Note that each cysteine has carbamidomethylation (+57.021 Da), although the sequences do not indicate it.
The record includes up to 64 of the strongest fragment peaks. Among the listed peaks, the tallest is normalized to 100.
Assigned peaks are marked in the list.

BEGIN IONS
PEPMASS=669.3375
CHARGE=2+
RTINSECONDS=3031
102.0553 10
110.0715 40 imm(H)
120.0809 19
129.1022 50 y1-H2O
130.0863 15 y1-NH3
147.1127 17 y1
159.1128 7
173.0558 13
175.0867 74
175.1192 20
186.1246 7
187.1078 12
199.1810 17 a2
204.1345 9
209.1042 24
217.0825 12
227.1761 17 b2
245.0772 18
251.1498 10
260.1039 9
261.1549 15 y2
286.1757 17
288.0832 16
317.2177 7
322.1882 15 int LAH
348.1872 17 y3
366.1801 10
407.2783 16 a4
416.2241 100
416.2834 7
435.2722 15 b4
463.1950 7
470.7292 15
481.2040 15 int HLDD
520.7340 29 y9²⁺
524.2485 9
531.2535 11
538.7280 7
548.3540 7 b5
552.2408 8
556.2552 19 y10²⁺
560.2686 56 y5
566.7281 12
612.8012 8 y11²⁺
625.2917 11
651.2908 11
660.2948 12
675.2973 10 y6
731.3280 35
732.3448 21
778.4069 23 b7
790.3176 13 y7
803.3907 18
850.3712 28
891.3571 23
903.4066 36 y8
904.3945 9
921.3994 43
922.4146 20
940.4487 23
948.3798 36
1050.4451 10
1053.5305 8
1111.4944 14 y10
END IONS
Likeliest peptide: ILAHLDDPDSNK
Assignment confidence: very strong, 99%
Other candidates: -
PTMs: none | Formula: C57H92N16O21 | Calculated monoisotopic mass: 1336.6623 Da | Share of listed intensity explained: 37% | Residues the ladder does not order: P8-D9

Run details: The protease here was trypsin. The data were collected using HCD fragmentation.